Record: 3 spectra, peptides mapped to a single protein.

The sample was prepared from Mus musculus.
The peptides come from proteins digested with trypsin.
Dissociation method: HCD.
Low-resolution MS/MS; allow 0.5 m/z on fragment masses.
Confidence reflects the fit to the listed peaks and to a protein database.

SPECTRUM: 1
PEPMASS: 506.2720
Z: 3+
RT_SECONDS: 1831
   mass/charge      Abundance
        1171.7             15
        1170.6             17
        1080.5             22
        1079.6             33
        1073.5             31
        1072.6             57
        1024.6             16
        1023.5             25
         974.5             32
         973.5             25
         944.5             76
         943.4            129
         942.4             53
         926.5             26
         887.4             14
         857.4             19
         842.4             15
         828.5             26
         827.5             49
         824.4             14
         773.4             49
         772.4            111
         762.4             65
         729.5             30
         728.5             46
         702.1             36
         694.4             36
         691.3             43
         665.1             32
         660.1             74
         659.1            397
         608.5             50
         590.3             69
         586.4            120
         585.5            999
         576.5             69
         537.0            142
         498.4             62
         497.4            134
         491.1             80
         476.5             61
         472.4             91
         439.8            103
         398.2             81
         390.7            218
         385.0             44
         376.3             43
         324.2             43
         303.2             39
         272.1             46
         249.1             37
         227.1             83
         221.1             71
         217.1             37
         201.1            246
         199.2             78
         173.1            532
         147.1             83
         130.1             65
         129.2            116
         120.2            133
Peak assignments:
147.1  y1 +K
772.4  y7
943.4  y9 +GN
472.4  y9²⁺
1072.6  y10 +E
537.0  y10²⁺
585.5  y11²⁺ +P
390.7  y11³⁺
659.1  y12²⁺ +F
439.8  y12³⁺
201.1  b2 +SL
842.4  b8
1170.6  b11 +KEA
129.2  y1-H2O
926.5  y9-NH3
173.1  a2
120.2  imm. F
773.4  y7+i
944.5  y9+i
1073.5  y10+i
1171.7  b11+i
ID: SLFPEGNPKEASLK (confidence 0.99)

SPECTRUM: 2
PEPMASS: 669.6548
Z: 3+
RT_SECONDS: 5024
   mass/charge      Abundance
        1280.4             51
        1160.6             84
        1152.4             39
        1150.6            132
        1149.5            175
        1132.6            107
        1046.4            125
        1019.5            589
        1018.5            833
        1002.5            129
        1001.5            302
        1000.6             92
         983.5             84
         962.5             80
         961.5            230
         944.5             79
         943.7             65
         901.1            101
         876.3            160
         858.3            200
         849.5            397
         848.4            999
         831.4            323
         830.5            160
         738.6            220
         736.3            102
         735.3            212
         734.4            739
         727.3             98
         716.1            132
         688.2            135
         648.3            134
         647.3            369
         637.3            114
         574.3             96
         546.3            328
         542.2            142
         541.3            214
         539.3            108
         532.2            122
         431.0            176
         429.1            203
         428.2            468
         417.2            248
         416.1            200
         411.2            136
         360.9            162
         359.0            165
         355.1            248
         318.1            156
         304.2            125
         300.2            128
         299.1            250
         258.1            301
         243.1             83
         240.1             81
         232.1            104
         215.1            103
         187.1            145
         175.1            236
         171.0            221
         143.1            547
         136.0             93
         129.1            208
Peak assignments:
175.1  y1 +R
304.2  y2 +E
417.2  y3 +L
546.3  y4 +E
647.3  y5 +T
734.4  y6 +S
848.4  y7 +N
961.5  y8 +L
1018.5  y9 +G
1149.5  y10 +M
1280.4  y11 +M
171.0  b2 +GI
299.1  b3 +Q
428.2  b4 +E
541.3  b5 +I
727.3  b7 +GE
858.3  b8 +M
1046.4  b10 +MG
637.3  b12²⁺ +LN
944.5  y8-NH3
1001.5  y9-NH3
1132.6  y10-NH3
411.2  b4-NH3
143.1  a2
830.5  y7-H2O or a8
648.3  y5+i
735.3  y6+i
849.5  y7+i
962.5  y8+i
1002.5  y9-NH3+i
1019.5  y9+i
1150.6  y10+i
ID: GIQEIGEMMGLNSTELER (confidence 0.99)

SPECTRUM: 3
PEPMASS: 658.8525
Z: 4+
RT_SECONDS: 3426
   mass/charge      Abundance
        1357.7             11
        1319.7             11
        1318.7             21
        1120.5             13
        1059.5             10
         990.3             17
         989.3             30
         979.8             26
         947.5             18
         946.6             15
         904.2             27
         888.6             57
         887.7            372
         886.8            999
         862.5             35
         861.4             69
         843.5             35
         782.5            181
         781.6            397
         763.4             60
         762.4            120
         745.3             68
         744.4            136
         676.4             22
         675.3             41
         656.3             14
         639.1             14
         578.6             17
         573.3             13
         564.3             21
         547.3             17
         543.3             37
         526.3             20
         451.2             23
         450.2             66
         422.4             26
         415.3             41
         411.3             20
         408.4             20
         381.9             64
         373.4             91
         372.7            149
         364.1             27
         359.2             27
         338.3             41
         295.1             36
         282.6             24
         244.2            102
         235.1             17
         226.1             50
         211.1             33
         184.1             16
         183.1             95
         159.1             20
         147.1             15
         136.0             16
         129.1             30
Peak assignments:
147.1  y1 +K
244.2  y2 +P
415.3  y4 +GN
543.3  y5 +Q
656.3  y6 +L
781.6  y14²⁺
886.8  y16²⁺ +PI
450.2  b4
547.3  b5 +P
675.3  b6 +Q
338.3  b6²⁺
762.4  b7 +S
381.9  b7²⁺
861.4  b8 +V
904.2  b16²⁺
129.1  y1-H2O
183.1  b2-NH3
744.4  b7-H2O
372.7  b7-H2O²⁺
843.5  b8-H2O
451.2  b4+i
676.4  b6+i
763.4  b7+i
862.5  b8+i
ID: KASYPQSVPIPFRGDYIGLQGNPK (confidence 0.99)

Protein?
Unconventional myosin-Ia (Myo1a, O88329).

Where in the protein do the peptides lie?
GIQEIGEMMGLNSTELER (298-315), SLFPEGNPKEASLK (545-558), KASYPQSVPIPFRGDYIGLQGNPK (858-881).

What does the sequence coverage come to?
Coverage 5% (56/1043 residues).